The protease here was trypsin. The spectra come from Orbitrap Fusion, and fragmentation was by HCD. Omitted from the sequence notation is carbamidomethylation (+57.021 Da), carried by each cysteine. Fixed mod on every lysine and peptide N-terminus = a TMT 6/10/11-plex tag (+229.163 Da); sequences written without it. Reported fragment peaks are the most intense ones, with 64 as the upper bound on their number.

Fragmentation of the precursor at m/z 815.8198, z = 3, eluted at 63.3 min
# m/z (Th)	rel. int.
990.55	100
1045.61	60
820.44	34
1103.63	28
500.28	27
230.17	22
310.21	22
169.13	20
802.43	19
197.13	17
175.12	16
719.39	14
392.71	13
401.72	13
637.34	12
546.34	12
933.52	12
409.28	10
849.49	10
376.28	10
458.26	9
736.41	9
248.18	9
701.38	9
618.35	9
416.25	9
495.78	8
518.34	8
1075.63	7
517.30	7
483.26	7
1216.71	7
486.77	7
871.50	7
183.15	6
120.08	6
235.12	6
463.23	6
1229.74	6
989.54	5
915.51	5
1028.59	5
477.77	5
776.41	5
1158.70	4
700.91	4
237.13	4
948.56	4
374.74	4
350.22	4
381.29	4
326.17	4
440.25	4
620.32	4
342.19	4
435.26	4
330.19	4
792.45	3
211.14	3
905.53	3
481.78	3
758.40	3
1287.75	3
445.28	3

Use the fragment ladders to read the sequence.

For precursor m/z 815.8198 and charge 3+: neutral mass 2444.438 Da.

y-ion series, C-terminus onward, starting at 19.018 (water plus a proton):
y1 175.12: +156.10 = R
y? 500.28: +325.16 = unidentified residues
y? 637.34: +137.06 = H
y? 736.41: +99.07 = V
y? 849.49: +113.08 = L/I
y? 948.56: +99.07 = V
y? 1045.61: +97.05 = P
y? 1158.70: +113.09 = L/I
y? 1229.74: +71.04 = A
Difference between MH+ and the last y ion: 1215.70 = unidentified residues

Beginning at a proton (1.007), read the b ions from the N-terminus:
b1 416.25: +415.24 = W with the terminal +229.16
b2 517.30: +101.05 = T
b3 618.35: +101.05 = T
b4 719.39: +101.04 = T
b5 820.44: +101.05 = T
b6 933.52: +113.08 = L/I
b7 990.55: +57.03 = G
b8 1103.63: +113.08 = L/I
b9 1216.71: +113.08 = L/I
b10 1287.75: +71.04 = A

Reading, N- to C-terminus: WTTTTLGLLALPVLVH[325.16]R (unresolved stretches are given as masses). Any L could be I.

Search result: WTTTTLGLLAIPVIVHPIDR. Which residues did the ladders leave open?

325.16: PID, 325.164 by calculation
Whole peptide: calculated 2444.436 Da, measured 2444.438.

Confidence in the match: 99%
Assignments:
- internal PV-CO, 169.13
- y1+, 175.12
- internal IP-CO, 183.15
- internal PV, 197.13
- internal IP, 211.14
- tag ion, 230.17
- internal HP, 235.12
- internal VH, 237.13
- internal IPV, 310.21
- internal PID, 326.17
- internal IVH, 350.22
- internal PVIV, 409.28
- b1+, 416.25
- internal HPID, 463.23
- y4-NH3+, 483.26
- y4+, 500.28
- b2+, 517.30
- internal PVIVH, 546.34
- b3+, 618.35
- y5-NH3+, 620.32
- y5+, 637.34
- b4-H2O+, 701.38
- b4+, 719.39
- y6+, 736.41
- a5+, 792.45
- b5-H2O+, 802.43
- b5+, 820.44
- y7+, 849.49
- a6+, 905.53
- b6-H2O+, 915.51
- b6+, 933.52
- y8+, 948.56
- b7+, 990.55
- y9-NH3+, 1028.59
- y9+, 1045.61
- a8+, 1075.63
- b8+, 1103.63
- y10+, 1158.70
- b9+, 1216.71
- y11+, 1229.74
- b10+, 1287.75